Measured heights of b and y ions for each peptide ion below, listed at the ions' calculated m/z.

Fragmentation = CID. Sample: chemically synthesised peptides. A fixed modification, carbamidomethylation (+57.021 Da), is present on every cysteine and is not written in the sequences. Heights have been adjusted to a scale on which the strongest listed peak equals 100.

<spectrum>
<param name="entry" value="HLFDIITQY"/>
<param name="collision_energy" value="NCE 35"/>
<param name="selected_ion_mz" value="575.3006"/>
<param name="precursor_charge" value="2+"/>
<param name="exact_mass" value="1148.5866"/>
<mzs>182.0812 251.1503 257.1264 310.1397 313.6685 370.2105 398.2187 411.1874 420.7343 484.7636 513.2456 524.2715 626.3297 637.3555 739.4138 752.3825 840.4614 899.4509 968.5200 1012.5350</mzs>
<intensities>9 1 1 14 1 10 2 69 27 15 2 18 21 1 100 1 29 1 32 1</intensities>
<label>"y1" "b2" "b4^2" "y2" "b5^2" "b6^2" "b3" "y3" "b7^2" "b8^2" "b4" "y4" "b5" "y5" "b6" "y6" "b7" "y7" "b8" "y8"</label>
</spectrum>

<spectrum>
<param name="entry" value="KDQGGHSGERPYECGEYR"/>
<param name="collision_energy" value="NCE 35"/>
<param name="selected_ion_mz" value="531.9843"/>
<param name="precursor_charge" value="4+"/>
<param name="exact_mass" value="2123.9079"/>
<mzs>175.1190 215.1082 234.1161 244.1292 299.4667 312.1484 338.1823 342.6421 351.5005 355.6645 383.8514 384.1752 407.1634 410.5171 429.2092 448.6965 453.5313 467.2249 481.2200 486.2307 488.6951 501.5491 524.2463 526.7470 537.2215 547.2355 553.5707 566.2426 575.2734 585.2498 596.5849 615.2720 627.9360 656.8051 666.2783 679.7933 684.2770 708.3041 721.3264 751.8201 801.3417 813.3196 820.3495 829.8524 877.3710 894.3737 896.3857 975.9054 976.3829 1073.4357 1312.6029</mzs>
<intensities>3 1 1 4 1 13 62 3 1 7 1 1 1 2 1 2 2 5 7 4 3 7 8 2 1 5 3 1 2 14 36 7 11 4 100 2 8 37 8 73 3 2 3 9 3 3 1 1 1 1 1</intensities>
<label>"y1" "b4^2" "y3^2" "b2" "b9^3" "b6^2" "y2" "y5^2" "b10^3" "b7^2" "b11^3" "b8^2" "y6^2" "y9^3" "b4" "b9^2" "y10^3" "y3" "b13^3" "b5" "y7^2" "y12^3" "y4" "b10^2" "y8^2" "y13^3" "b15^3" "y14^3" "b11^2" "y15^3" "b16^3" "y9^2" "y16^3" "b12^2" "y17^3" "y10^2" "y5" "y11^2" "b13^2" "y12^2" "b14^2" "y6" "y13^2" "b15^2" "y15^2" "b16^2" "b9" "b17^2" "y7" "y8" "b12"</label>
</spectrum>

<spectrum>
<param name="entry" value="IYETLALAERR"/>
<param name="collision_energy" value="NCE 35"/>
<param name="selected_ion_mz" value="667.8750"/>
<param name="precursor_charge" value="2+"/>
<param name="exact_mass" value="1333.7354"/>
<mzs>277.1547 331.2201 358.2141 406.1973 414.7561 460.2627 465.2800 507.2449 529.8013 531.2997 611.3329 620.3290 644.3839 691.3661 715.4210 804.4502 828.5050 875.4873 929.5527 1004.5299 1058.5953 1160.6310 1221.6586</mzs>
<intensities>24 100 7 10 13 7 89 17 24 20 46 15 22 19 27 12 12 13 16 16 9 65 2</intensities>
<label>"b2" "y2" "y6^2" "b3" "y7^2" "y3" "y8^2" "b4" "y9^2" "y4" "y10^2" "b5" "y5" "b6" "y6" "b7" "y7" "b8" "y8" "b9" "y9" "b10" "y10"</label>
</spectrum>

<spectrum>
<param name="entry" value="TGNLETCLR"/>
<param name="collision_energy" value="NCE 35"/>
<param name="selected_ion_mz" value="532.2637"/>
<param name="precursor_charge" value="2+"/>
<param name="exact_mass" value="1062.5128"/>
<mzs>159.0764 175.1190 273.1194 275.1443 288.2030 386.2034 396.2076 448.2337 453.2291 481.7398 515.2460 549.2814 616.2937 678.3239 776.3243 791.4080 889.4084 905.4509 962.4724</mzs>
<intensities>1 4 24 1 6 21 1 17 21 3 22 74 4 100 1 35 4 8 2</intensities>
<label>"b2" "y1" "b3" "y4^2" "y2" "b4" "y6^2" "y3" "y7^2" "y8^2" "b5" "y4" "b6" "y5" "b7" "y6" "b8" "y7" "y8"</label>
</spectrum>

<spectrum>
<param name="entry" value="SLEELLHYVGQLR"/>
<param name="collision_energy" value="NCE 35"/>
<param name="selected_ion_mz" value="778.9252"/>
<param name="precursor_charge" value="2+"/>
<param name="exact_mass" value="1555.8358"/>
<mzs>288.2030 330.1660 416.2616 436.7405 459.2086 473.2831 493.2531 493.2825 542.7873 549.8246 572.2926 572.3515 614.3458 635.3273 678.8671 685.3767 691.8694 735.4092 735.4148 822.4356 872.4737 985.4989 985.5578 1084.5674 1098.6418 1141.5887 1227.6844 1269.6473 1356.7271 1382.7314</mzs>
<intensities>2 3 3 5 8 25 3 3 1 4 39 39 11 1 15 6 1 63 63 19 100 61 61 20 11 3 4 4 2 5</intensities>
<label>"y2" "b3" "y3" "y7^2" "b4" "y4" "b8^2" "y8^2" "b9^2" "y9^2" "b5" "y5" "y10^2" "b11^2" "y11^2" "b6" "b12^2" "y12^2" "y6" "b7" "y7" "b8" "y8" "b9" "y9" "b10" "y10" "b11" "y11" "b12"</label>
</spectrum>

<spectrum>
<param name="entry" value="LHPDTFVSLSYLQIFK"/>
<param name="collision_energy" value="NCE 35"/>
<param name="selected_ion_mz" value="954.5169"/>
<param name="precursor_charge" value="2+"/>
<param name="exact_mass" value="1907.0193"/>
<mzs>294.1812 348.2030 407.2653 449.2269 463.2299 506.2973 535.3239 549.2849 564.2776 599.3475 648.4079 687.3586 711.3461 723.4056 751.3879 810.4145 811.4713 829.4454 881.4642 897.4465 897.9749 898.5033 1010.5306 1011.5873 1097.5626 1098.6194 1197.6877 1260.6259 1344.7562 1373.7100 1445.8038 1501.7686 1560.8308 1614.8527 1657.8835 1761.9210</mzs>
<intensities>1 1 3 1 1 2 3 1 5 1 5 2 5 2 5 50 17 40 9 14 14 28 5 6 5 23 12 2 6 6 4 3 1 3 100 1</intensities>
<label>"y2" "b3" "y3" "b8^2" "b4" "y8^2" "y4" "b10^2" "b5" "y10^2" "y5" "b12^2" "b6" "y12^2" "b13^2" "b7" "y6" "y14^2" "b15^2" "b8" "y15^2" "y7" "b9" "y8" "b10" "y9" "y10" "b11" "y11" "b12" "y12" "b13" "y13" "b14" "y14" "b15"</label>
</spectrum>

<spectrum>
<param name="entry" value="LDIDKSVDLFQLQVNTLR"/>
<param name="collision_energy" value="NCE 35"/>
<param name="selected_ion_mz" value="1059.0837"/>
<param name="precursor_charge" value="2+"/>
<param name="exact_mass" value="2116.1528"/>
<mzs>342.2024 389.2507 457.2293 500.2715 503.2936 585.3243 602.3621 616.3615 672.3563 694.3770 723.4092 730.4206 758.4063 771.4247 807.9405 830.9727 843.5047 864.9620 886.4517 888.4861 915.4858 945.0282 971.5632 999.5357 1002.5416 1118.6317 1146.6041 1231.7157 1274.6627 1346.7427 1387.7467 1445.8110 1515.8053 1532.8431 1614.8738 1660.9381 1728.9166 1775.9650 1829.9644 1889.0491 1943.0485</mzs>
<intensities>1 4 12 1 23 11 26 1 13 1 2 44 2 18 1 64 46 2 50 18 2 52 60 24 4 76 21 100 16 85 21 37 17 75 11 2 5 1 1 1 7</intensities>
<label>"b3" "y3" "b4" "b9^2" "y4" "b5" "y5" "y10^2" "b6" "b12^2" "y12^2" "y6" "b13^2" "b7" "b14^2" "y14^2" "y7" "b15^2" "b8" "y15^2" "b16^2" "y16^2" "y8" "b9" "y17^2" "y9" "b10" "y10" "b11" "y11" "b12" "y12" "b13" "y13" "b14" "y14" "b15" "y15" "b16" "y16" "b17"</label>
</spectrum>

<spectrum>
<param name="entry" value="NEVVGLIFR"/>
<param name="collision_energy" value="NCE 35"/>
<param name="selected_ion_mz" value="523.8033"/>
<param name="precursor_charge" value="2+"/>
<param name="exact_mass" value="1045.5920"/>
<mzs>175.1190 244.0928 303.1921 322.1874 343.1612 352.7263 402.2605 435.2714 442.2296 466.7818 499.2511 548.3555 605.3770 612.3351 704.4454 725.4192 803.5138 872.4876 932.5564</mzs>
<intensities>2 40 1 16 77 1 1 20 38 2 4 7 77 10 100 10 67 2 1</intensities>
<label>"y1" "b2" "y5^2" "y2" "b3" "y6^2" "y7^2" "y3" "b4" "y8^2" "b5" "y4" "y5" "b6" "y6" "b7" "y7" "b8" "y8"</label>
</spectrum>

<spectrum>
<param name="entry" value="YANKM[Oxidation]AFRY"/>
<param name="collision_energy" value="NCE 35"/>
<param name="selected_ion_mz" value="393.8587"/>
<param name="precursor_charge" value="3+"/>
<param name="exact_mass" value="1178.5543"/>
<mzs>182.0812 235.1077 239.1264 243.1290 312.6441 338.1823 348.1627 349.1506 352.1653 416.2127 421.6969 473.2342 477.2456 485.2507 499.7475 508.7527 556.2878 624.2810 695.3181 703.3232 831.4182</mzs>
<intensities>2 14 1 2 3 2 4 2 3 4 1 78 12 9 3 100 11 1 1 2 1</intensities>
<label>"y1" "b2" "b4^2" "y3^2" "b5^2" "y2" "b6^2" "b3" "y5^2" "y6^2" "b7^2" "y7^2" "b4" "y3" "b8^2" "y8^2" "y4" "b5" "b6" "y5" "y6"</label>
</spectrum>

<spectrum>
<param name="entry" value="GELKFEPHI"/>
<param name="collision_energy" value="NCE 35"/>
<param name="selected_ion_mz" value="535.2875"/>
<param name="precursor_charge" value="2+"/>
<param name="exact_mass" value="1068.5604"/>
<mzs>187.0713 248.1317 269.1608 288.1630 300.1554 366.2136 385.7134 401.2107 428.2504 442.2554 469.7402 495.2562 506.7767 575.3188 642.3246 704.3614 770.4196 801.4141 883.5036 938.4730</mzs>
<intensities>3 1 10 1 3 80 12 1 5 85 100 5 1 6 41 73 14 8 5 4</intensities>
<label>"b2" "y4^2" "y2" "b5^2" "b3" "y3" "y6^2" "b7^2" "b4" "y7^2" "b8^2" "y4" "y8^2" "b5" "y5" "b6" "y6" "b7" "y7" "b8"</label>
</spectrum>

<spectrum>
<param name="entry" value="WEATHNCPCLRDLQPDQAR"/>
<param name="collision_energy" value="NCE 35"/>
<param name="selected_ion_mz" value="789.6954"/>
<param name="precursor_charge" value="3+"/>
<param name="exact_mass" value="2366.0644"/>
<mzs>245.1244 246.1561 316.1292 357.6801 370.1616 374.2146 387.1663 414.2221 450.1769 488.2140 489.2416 549.7861 578.7186 586.2944 606.3282 625.2729 635.2606 686.3435 713.3112 714.3529 734.8699 739.3158 827.3666 827.4370 899.3464 942.4639 996.3992 1061.4651 1096.9836 1098.5651 1269.5139 1371.6798 1425.6150</mzs>
<intensities>1 1 18 7 3 52 10 3 4 7 9 12 8 44 12 26 6 17 23 44 100 20 51 51 14 12 4 20 17 5 6 2 2</intensities>
<label>"y4^2" "y2" "b2" "y6^2" "b6^2" "y3" "b3" "y7^2" "b7^2" "b4" "y4" "y9^2" "b9^2" "y5" "y10^2" "b5" "b10^2" "y11^2" "b11^2" "y6" "y12^2" "b6" "b13^2" "y7" "b7" "y8" "b8" "b17^2" "b18^2" "y9" "b10" "y11" "b11"</label>
</spectrum>

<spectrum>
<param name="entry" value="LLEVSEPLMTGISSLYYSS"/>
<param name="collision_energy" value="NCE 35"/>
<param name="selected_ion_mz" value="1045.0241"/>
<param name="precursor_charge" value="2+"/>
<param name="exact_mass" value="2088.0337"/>
<mzs>356.1452 356.2180 455.2864 519.2086 542.3184 632.2926 671.3610 719.3246 768.4138 806.3567 881.4979 976.4622 1012.5383 1077.5099 1113.5861 1208.5504 1283.6915 1321.6344 1370.7236 1418.6871 1547.7297 1570.8397 1634.7618 1733.8302 1733.9030 1896.9663</mzs>
<intensities>26 26 8 11 16 24 63 21 49 34 44 21 50 22 26 39 66 14 18 100 3 43 21 40 40 2</intensities>
<label>"y3" "b3" "b4" "y4" "b5" "y5" "b6" "y6" "b7" "y7" "b8" "y9" "b9" "y10" "b10" "y11" "b12" "y12" "b13" "y13" "y14" "b15" "y15" "y16" "b16" "b17"</label>
</spectrum>